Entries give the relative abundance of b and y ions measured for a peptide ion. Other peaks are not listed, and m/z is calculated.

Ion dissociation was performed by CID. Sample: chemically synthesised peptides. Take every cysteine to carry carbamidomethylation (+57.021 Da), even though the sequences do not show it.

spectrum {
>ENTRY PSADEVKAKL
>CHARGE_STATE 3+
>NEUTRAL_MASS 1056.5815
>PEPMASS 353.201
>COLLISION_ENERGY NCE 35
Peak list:
279.7023 [100] y5^2
480.7717 [73] y9^2
437.2556 [38] y8^2
463.7507 [32] b9^2
500.1987 [31] b5
371.1561 [23] b4
331.2340 [18] y3
459.3289 [17] y4
344.2236 [15] y6^2
185.0921 [8] b2
401.7371 [8] y7^2
132.1019 [4] y1
230.1681 [4] y4^2
256.1292 [4] b3
558.3973 [4] y5
130.6021 [3] y2^2
260.1969 [3] y2
599.2672 [3] b6
802.4669 [3] y7
399.7032 [1] b8^2
687.4399 [1] y6
}

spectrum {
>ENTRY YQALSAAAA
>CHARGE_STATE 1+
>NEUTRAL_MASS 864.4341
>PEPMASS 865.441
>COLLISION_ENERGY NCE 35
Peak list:
776.3937 [100] b8
705.3566 [46] b7
574.3195 [23] y7
634.3195 [17] b6
503.2824 [8] y6
476.2504 [4] b4
292.1292 [3] b2
563.2824 [3] b5
363.1663 [2] b3
390.1983 [1] y5
}

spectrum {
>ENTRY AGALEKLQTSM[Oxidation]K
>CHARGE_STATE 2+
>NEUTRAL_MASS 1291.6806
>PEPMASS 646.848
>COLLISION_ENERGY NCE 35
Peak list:
723.3705 [100] y6
851.4655 [100] y7
980.5081 [71] y8
482.2279 [57] y4
610.2865 [57] y5
683.4086 [57] b7
811.4672 [57] b8
582.8183 [43] y10^2
611.3290 [43] y11^2
285.6659 [29] b6^2
442.2296 [29] b5
547.2997 [29] y9^2
570.3246 [29] b6
912.5149 [29] b9
381.1802 [14] y3
999.5469 [14] b10
1146.5823 [14] b11
1164.6293 [14] y10
}

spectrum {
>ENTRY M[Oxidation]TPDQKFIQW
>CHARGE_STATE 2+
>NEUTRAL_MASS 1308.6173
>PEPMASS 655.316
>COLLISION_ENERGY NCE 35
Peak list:
553.2710 [100] b9^2
1061.5415 [83] y8
977.4761 [73] b8
531.2744 [52] y8^2
1105.5347 [32] b9
333.1557 [30] y2
249.0903 [26] b2
589.2286 [12] b5
864.3920 [12] b7
205.0972 [9] y1
489.2417 [9] b8^2
849.4617 [9] y6
721.4032 [6] y5
446.2398 [5] y3
461.1701 [5] b4
593.3082 [5] y4
717.3236 [5] b6
964.4887 [3] y7
}

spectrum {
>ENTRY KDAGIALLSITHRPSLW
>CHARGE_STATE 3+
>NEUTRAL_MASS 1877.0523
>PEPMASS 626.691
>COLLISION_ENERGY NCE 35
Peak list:
875.4860 [100] y16^2
837.4885 [37] b16^2
817.9725 [32] y15^2
896.4737 [32] y7
782.4771 [19] b8
795.4260 [18] y6
548.7985 [13] y9^2
697.4012 [13] y12^2
448.7405 [12] y7^2
502.2660 [11] y4
658.3671 [11] y5
688.9041 [11] b13^2
869.5091 [10] b9
669.3930 [9] b7
1096.5898 [9] y9
1009.5578 [8] y8
398.2166 [7] y6^2
605.3406 [7] y10^2
780.9465 [6] b15^2
205.0972 [5] y1
505.2825 [5] y8^2
556.3090 [5] b6
753.9432 [5] y13^2
542.3240 [4] b11^2
610.8535 [4] b12^2
661.8826 [4] y11^2
982.5931 [4] b10
485.2718 [3] b5
1083.6409 [3] b11
318.1812 [2] y2
435.2582 [2] b9^2
491.8002 [2] b10^2
1209.6738 [2] y10
244.1292 [1] b2
737.4304 [1] b14^2
}

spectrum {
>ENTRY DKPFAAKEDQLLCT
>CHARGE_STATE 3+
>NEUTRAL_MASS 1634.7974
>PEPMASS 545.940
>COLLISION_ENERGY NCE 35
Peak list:
678.8615 [100] b12^2
758.8768 [62] b13^2
506.2643 [24] y4
280.0962 [18] y2
622.3195 [12] b11^2
393.1802 [6] y3
565.7775 [6] b10^2
501.7482 [3] b9^2
}

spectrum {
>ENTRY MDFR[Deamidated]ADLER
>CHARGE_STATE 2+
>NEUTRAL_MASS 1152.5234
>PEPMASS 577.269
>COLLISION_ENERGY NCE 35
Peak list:
603.3097 [100] y5
532.2725 [42] y4
454.2352 [36] y7^2
551.2283 [26] b4
760.3948 [19] y6
394.1431 [16] b3
417.2456 [14] y3
907.4632 [14] y7
247.0747 [10] b2
304.1616 [10] y2
622.2654 [9] b5
979.4189 [9] b8
490.2131 [8] b8^2
1022.4902 [8] y8
511.7487 [7] y8^2
175.1190 [6] y1
737.2923 [6] b6
850.3763 [4] b7
276.1178 [3] b4^2
425.6918 [2] b7^2
}